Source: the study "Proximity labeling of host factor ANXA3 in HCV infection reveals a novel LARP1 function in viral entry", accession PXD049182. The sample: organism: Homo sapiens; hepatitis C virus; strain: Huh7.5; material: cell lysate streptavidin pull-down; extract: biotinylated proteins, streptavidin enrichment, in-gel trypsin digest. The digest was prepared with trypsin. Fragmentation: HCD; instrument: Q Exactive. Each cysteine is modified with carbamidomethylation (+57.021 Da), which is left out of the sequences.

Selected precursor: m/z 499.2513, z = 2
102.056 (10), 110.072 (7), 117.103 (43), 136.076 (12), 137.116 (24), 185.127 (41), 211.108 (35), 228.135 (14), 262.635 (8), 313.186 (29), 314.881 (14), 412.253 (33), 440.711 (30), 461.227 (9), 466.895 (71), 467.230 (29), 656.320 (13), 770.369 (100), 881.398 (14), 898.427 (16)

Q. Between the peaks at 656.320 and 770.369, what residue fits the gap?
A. Peak-to-peak difference 114.049; matches asparagine (N), residue mass 114.043.

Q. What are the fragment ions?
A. y1 185.127 | y2 313.186 | y3 412.253 | y5 656.320 | y6 770.369 | y7 898.427 | b2 228.135 | y7-17 881.398 | y7-18^2 440.711 | b2-17 211.108 | imm E 102.056

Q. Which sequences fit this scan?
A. VQNEDVQR[+10.0083] (prob. 99%)

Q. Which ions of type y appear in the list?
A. y1, y2, y3, y5, y6 and y7.

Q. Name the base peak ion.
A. The peak at m/z 770.369 belongs to y6, i.e. the last 6 residues (NEDVQR), charge 1+.

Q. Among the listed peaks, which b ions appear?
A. b2.